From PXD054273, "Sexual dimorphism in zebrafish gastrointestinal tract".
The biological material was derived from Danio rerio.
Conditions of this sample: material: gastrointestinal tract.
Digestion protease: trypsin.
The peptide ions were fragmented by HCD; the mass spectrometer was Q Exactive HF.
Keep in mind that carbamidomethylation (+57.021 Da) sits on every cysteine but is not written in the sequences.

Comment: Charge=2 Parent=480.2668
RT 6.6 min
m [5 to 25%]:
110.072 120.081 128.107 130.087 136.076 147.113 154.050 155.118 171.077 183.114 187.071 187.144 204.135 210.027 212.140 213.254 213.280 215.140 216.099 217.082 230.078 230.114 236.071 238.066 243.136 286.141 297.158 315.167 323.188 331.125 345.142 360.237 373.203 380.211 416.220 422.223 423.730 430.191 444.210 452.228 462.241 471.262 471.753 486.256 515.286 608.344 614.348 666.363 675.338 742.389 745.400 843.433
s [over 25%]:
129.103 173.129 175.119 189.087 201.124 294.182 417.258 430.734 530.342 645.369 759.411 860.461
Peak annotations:
173.129 → a2
175.119 → y1
183.114 → b2-H2O
201.124 → b2
216.099 → int TN
230.078 → int ND
286.141 → int DIG
297.158 → b3-H2O
315.167 → b3
323.188 → y6++
331.125 → int TND
360.237 → y3
380.211 → y7++
417.258 → y4
422.223 → y8-NH3++
430.191 → b4
430.734 → y8++
444.210 → int TNDI
471.262 → parent-H2O++
471.753 → parent-NH3++
530.342 → y5
645.369 → y6
742.389 → y7-NH3
759.411 → y7
843.433 → y8-NH3
860.461 → y8
Possible sequences: {"VTNDIGGKR": "secure"}
Precursor error: -0.6 ppm
Share of listed intensity explained: 57%
Cleavages seen: 7 of 8
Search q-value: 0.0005
Source protein: Galactocerebrosidase (galc, Q5SNX7)
Protein positions: 583-591
Protein's organism: Danio rerio
Precursor neutral mass: 958.519 Da